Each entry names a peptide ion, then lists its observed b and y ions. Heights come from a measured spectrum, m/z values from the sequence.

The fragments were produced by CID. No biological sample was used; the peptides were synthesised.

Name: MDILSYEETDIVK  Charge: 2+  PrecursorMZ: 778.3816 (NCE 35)
246.181;3 = y2|247.075;6 = b2|359.265;3 = y3|360.159;27 = b3
473.243;14 = b4|474.292;14 = y4|498.748;2 = y8 2+|560.275;12 = b5
575.340;11 = y5|704.383;16 = y6|712.861;6 = y12 2+|723.338;11 = b6
833.425;34 = y7|852.381;6 = b7|981.423;4 = b8|996.488;53 = y8
1082.471;10 = b9|1083.520;100 = y9|1196.604;32 = y10|1197.498;12 = b10
1309.689;4 = y11|1310.582;9 = b11|1409.651;15 = b12|1424.716;3 = y12

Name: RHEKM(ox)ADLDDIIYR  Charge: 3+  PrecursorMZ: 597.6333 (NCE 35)
175.119;5 = y1|226.137;3 = y3 2+|276.156;5 = b4 2+|294.167;8 = b2
338.182;35 = y2|340.192;5 = y5 2+|349.674;5 = b5 2+|385.192;15 = b6 2+
397.706;8 = y6 2+|423.210;12 = b3|442.706;30 = b7 2+|451.266;100 = y3
454.248;12 = y7 2+|499.248;53 = b8 2+|511.761;8 = y8 2+|547.280;15 = y9 2+
551.305;28 = b4|556.761;63 = b9 2+|564.350;97 = y4|614.275;55 = b10 2+
620.798;8 = y10 2+|670.817;45 = b11 2+|679.377;88 = y5|684.845;23 = y11 2+
698.340;8 = b5|727.359;23 = b12 2+|749.366;43 = y12 2+|769.377;5 = b6
794.404;68 = y6|808.891;15 = b13 2+|817.896;58 = y13 2+|884.404;3 = b7
907.488;47 = y7|1022.515;12 = y8|1093.552;8 = y9

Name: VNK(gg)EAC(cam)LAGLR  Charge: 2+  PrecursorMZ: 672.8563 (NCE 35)
214.119;1 = b2|288.203;4 = y2|328.672;2 = b5 2+|345.224;32 = y3
416.262;32 = y4|456.257;21 = b3|529.346;19 = y5|566.301;100 = y9 2+
585.299;14 = b4|623.322;34 = y10 2+|656.336;13 = b5|689.376;42 = y6
760.413;64 = y7|816.367;6 = b6|889.456;63 = y8|929.451;12 = b7
1000.488;21 = b8|1057.510;3 = b9|1131.594;9 = y9|1170.594;11 = b10

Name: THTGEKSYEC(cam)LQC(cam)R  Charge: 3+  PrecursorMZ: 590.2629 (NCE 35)
239.114;21 = b2|335.150;4 = y2|340.162;3 = b3|368.665;1 = y5 2+
463.208;8 = y3|514.718;2 = y7 2+|517.233;2 = b9 2+|526.226;2 = b5
558.234;6 = y8 2+|576.292;8 = y4|622.282;3 = y9 2+|653.790;1 = b11 2+
654.321;2 = b6|686.803;2 = y10 2+|715.314;43 = y11 2+|717.820;1 = b12 2+
736.323;12 = y5|765.837;100 = y12 2+|797.835;1 = b13 2+|865.365;6 = y6
1028.429;2 = y7|1115.461;3 = y8

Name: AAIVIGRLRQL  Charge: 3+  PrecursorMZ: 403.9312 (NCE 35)
143.081;4 = b2|256.166;3 = b3|355.234;2 = b4|371.738;4 = y6 2+
428.280;10 = y7 2+|477.814;29 = y8 2+|534.356;100 = y9 2+|569.875;7 = y10 2+

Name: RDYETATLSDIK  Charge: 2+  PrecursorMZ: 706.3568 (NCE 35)
260.197;19 = y2|272.135;2 = b2|375.224;2 = y3|419.190;1 = b7 2+
435.199;1 = b3|462.256;6 = y4|475.733;1 = b8 2+|489.261;1 = y9 2+
519.249;3 = b9 2+|564.241;8 = b4|575.340;7 = y5|576.762;3 = b10 2+
628.306;3 = y11 2+|633.304;4 = b11 2+|665.289;8 = b5|676.388;7 = y6
736.326;10 = b6|747.425;2 = y7|837.374;11 = b7|848.472;4 = y8
950.458;11 = b8|977.515;2 = y9|1037.490;5 = b9|1140.578;5 = y10
1152.517;100 = b10|1255.605;2 = y11|1265.601;23 = b11

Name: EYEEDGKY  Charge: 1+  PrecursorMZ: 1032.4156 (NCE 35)
293.113;5 = b2|310.176;4 = y2|367.198;54 = y3|422.156;16 = b3
482.225;36 = y4|551.198;11 = b4|611.267;45 = y5|666.225;45 = b5
723.247;38 = b6|740.310;41 = y6|851.342;100 = b7|903.373;62 = y7